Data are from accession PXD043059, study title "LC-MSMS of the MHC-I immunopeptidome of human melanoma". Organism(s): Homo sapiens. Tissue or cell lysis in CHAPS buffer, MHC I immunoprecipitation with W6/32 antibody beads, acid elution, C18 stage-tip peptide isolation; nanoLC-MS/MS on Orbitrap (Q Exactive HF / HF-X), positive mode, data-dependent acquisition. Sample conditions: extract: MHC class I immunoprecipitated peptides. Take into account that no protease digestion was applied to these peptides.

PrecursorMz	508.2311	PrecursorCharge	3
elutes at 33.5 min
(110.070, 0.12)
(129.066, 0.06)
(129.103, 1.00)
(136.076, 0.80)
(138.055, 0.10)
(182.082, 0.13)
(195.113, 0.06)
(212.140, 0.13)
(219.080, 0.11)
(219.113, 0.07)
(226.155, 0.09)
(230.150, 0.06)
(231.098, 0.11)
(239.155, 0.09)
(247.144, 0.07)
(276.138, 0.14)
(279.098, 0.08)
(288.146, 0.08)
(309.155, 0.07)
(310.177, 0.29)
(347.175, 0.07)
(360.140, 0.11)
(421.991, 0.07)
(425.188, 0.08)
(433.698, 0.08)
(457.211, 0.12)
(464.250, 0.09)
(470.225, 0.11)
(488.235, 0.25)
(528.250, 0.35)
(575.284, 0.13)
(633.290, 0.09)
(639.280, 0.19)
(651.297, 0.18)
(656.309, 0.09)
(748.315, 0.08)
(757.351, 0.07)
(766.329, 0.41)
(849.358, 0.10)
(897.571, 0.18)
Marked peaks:
- y(1), 182.082
- y(2), 310.177
- y(3), 457.211
- y(4), 528.250
- y(5), 656.309
- y(6), 757.351
- b(2), 230.150
- b(4), 488.235
- b(5), 651.297
- b(6), 766.329
- y(4)-CH4SO, 464.250
- y(5)-NH3, 639.280
- b(2)-H2O, 212.140
- b(4)-H2O, 470.225
- b(5)-H2O, 633.290
- b(6)-H2O, 748.315
- b(7)-H2O, 849.358
- b(7)-H2O²⁺, 425.188
- internal-AM[Oxidation], 219.080
- internal-TE, 231.098
- internal-M[Oxidation]K, 276.138
- internal-YD, 279.098
- internal-AM[Oxidation]K, 347.175
- internal-TEE, 360.140
- immonium Y, 136.076
Peptide: KTEEYDTQAM[Oxidation]KY (99%)
Modified residues: oxidation on M10
Elemental formula: C65H99N15O25S
Calculated mass: 1521.6657 Da
Precursor mass error: +3.8 ppm
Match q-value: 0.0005
Source protein: Lipid scramblase CLPTM1L (CLPTM1L, Q96KA5)
Position in protein: 392-403
Observed mass: 1521.671 Da
Stretches of unproven order: K1-T2